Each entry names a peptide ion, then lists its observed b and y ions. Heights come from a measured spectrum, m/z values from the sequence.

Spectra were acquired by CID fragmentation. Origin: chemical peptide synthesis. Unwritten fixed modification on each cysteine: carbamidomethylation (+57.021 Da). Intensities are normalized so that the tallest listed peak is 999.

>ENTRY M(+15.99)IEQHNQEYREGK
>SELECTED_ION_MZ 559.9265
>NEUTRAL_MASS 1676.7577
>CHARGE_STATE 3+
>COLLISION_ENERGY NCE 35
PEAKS
{709.326, 999} (y11++)
{737.823, 417} (b11++)
{512.246, 230} (y8++)
{644.805, 195} (y10++)
{766.333, 159} (b12++)
{204.134, 129} (y2)
{765.868, 120} (y12++)
{580.776, 119} (y9++)
{781.384, 117} (y6)
{518.228, 115} (b4)
{652.341, 102} (y5)
{595.251, 99} (b9++)
{390.169, 84} (b3)
{261.127, 75} (b2)
{655.287, 74} (b5)
{489.278, 56} (y4)
{455.225, 42} (y7++)
{673.301, 33} (b10++)
{1160.544, 31} (y9)
{909.442, 30} (y7)
{385.169, 23} (b6++)
{897.388, 19} (b7)
{769.330, 19} (b6)
{1026.431, 16} (b8)
{333.177, 15} (y3)
{245.143, 13} (y4++)
{391.196, 11} (y6++)
{449.198, 8} (b7++)
{167.092, 7} (y3++)

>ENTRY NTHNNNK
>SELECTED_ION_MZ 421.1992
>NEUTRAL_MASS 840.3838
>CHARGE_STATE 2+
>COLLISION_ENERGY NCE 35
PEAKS
{313.654, 999} (y5++)
{626.300, 582} (y5)
{364.178, 340} (y6++)
{489.242, 287} (y4)
{216.098, 128} (b2)
{353.157, 74} (b3)
{695.286, 64} (b6)
{291.125, 62} (b5++)
{581.243, 61} (b5)
{375.199, 54} (y3)
{261.156, 44} (y2)
{467.200, 41} (b4)
{147.113, 35} (y1)
{348.146, 11} (b6++)
{234.104, 8} (b4++)
{245.124, 5} (y4++)
{727.348, 5} (y6)

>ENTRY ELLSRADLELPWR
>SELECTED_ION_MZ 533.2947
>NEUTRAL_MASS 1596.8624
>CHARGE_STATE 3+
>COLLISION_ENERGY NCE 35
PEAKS
{458.251, 999} (y3)
{571.335, 392} (y4)
{678.375, 198} (y11++)
{700.378, 168} (y5)
{229.629, 162} (y3++)
{286.171, 127} (y4++)
{621.833, 81} (y10++)
{407.235, 61} (y6++)
{514.275, 58} (b9++)
{361.198, 47} (y2)
{243.134, 45} (b2)
{350.692, 36} (y5++)
{578.317, 30} (y9++)
{813.462, 25} (y6)
{670.388, 23} (b6)
{449.753, 21} (b8++)
{393.211, 18} (b7++)
{785.415, 16} (b7)
{1027.542, 15} (b9)
{464.748, 13} (y7++)
{500.267, 12} (y8++)
{356.218, 11} (b3)
{898.499, 8} (b8)
{175.119, 7} (y1)
{619.343, 6} (b11++)
{734.917, 5} (y12++)
{443.250, 4} (b4)
{928.489, 4} (y7)
{712.383, 3} (b12++)
{599.351, 3} (b5)
{1140.626, 2} (b10)
{300.179, 2} (b5++)
{999.526, 1} (y8)
{335.698, 1} (b6++)

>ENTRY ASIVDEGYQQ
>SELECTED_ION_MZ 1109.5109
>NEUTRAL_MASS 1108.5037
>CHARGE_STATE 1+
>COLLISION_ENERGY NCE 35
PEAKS
{739.289, 999} (y6)
{963.442, 870} (b9)
{838.358, 415} (y7)
{835.383, 213} (b8)
{951.442, 181} (y8)
{495.220, 92} (y4)
{624.262, 78} (y5)
{615.298, 63} (b6)
{672.320, 26} (b7)
{438.198, 22} (y3)
{1038.474, 22} (y9)
{371.229, 5} (b4)
{486.256, 2} (b5)

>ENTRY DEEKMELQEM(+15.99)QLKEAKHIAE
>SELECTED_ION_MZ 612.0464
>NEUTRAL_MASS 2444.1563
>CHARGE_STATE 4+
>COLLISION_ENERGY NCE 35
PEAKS
{721.869, 999} (y12++)
{785.898, 615} (y13++)
{766.708, 584} (b19+++)
{777.384, 479} (y19+++)
{762.297, 345} (b6)
{561.963, 315} (y14+++)
{583.830, 255} (y10++)
{593.271, 230} (b14+++)
{597.336, 230} (y5)
{657.348, 212} (y11++)
{842.440, 185} (y14++)
{245.077, 181} (b2)
{648.657, 166} (y16+++)
{824.881, 160} (b13++)
{524.268, 158} (y13+++)
{875.382, 150} (b7)
{704.292, 121} (b11++)
{550.257, 120} (b13+++)
{438.194, 107} (b7++)
{438.568, 107} (y11+++)
{705.335, 106} (b17+++)
{566.745, 101} (b9++)
{469.241, 97} (y4)
{668.373, 94} (y6)
{502.214, 93} (b4)
{502.224, 93} (b8++)
{481.582, 85} (y12+++)
{374.119, 82} (b3)
{889.403, 79} (b14++)
{797.415, 72} (y7)
{659.648, 67} (b16+++)
{334.690, 63} (y6++)
{633.255, 57} (b5)
{972.482, 51} (y16++)
{906.962, 39} (y15++)
{381.652, 39} (b6++)
{640.263, 38} (b10++)
{463.259, 36} (y8++)
{389.556, 36} (y10+++)
{219.098, 34} (y2)
{988.969, 28} (b16++)
{1003.440, 27} (b8)
{925.510, 24} (y8)
{332.182, 20} (y3)
{223.462, 16} (y6+++)
{235.124, 15} (y4++)
{299.171, 15} (y5++)
{616.950, 15} (b15+++)
{399.211, 14} (y7++)
{924.921, 12} (b15++)
{317.131, 8} (b5++)
{346.870, 6} (y9+++)
{309.175, 5} (y8+++)
{1149.559, 3} (b19++)
{1057.498, 3} (b17++)
{1036.529, 2} (y17++)
{1132.483, 2} (b9)
{1038.594, 2} (y9)
{1520.661, 2} (b12)
{1166.653, 2} (y10)
{1114.040, 1} (b18++)
{1442.731, 1} (y12)
{1313.688, 1} (y11)

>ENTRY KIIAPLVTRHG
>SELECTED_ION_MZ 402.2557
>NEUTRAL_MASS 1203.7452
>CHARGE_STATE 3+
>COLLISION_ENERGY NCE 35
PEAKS
{470.247, 999} (y4)
{538.832, 967} (y10++)
{482.290, 941} (y9++)
{390.230, 643} (y7++)
{569.315, 603} (y5)
{426.307, 458} (b4)
{636.444, 435} (b6)
{285.161, 302} (y5++)
{425.748, 272} (y8++)
{523.360, 206} (b5)
{779.452, 145} (y7)
{496.834, 106} (b9++)
{368.260, 102} (b7++)
{262.184, 100} (b5++)
{369.199, 100} (y3)
{235.627, 88} (y4++)
{565.364, 68} (b10++)
{682.399, 66} (y6)
{213.098, 64} (y2)
{850.489, 60} (y8)
{242.186, 43} (b2)
{355.270, 37} (b3)
{735.513, 36} (b7)
{185.103, 29} (y3++)
{418.784, 16} (b8++)
{341.703, 16} (y6++)
{963.573, 2} (y9)
{836.560, 2} (b8)

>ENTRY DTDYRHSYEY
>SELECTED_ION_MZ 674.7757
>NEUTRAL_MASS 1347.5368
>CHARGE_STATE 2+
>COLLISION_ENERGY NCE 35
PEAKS
{584.239, 999} (b9++)
{617.262, 256} (y9++)
{509.225, 140} (y7++)
{519.717, 127} (b8++)
{1038.427, 124} (b8)
{788.332, 114} (b6)
{875.364, 111} (b7)
{566.738, 96} (y8++)
{651.273, 81} (b5)
{438.186, 74} (b7++)
{854.379, 47} (y6)
{698.278, 40} (y5)
{1017.442, 40} (y7)
{561.219, 32} (y4)
{1132.469, 29} (y8)
{474.187, 21} (y3)
{1167.470, 19} (b9)
{311.124, 19} (y2)
{394.670, 18} (b6++)
{332.109, 18} (b3)
{217.082, 8} (b2)
{495.172, 5} (b4)
{427.693, 5} (y6++)
{349.643, 1} (y5++)
{326.140, 1} (b5++)
{1233.517, 1} (y9)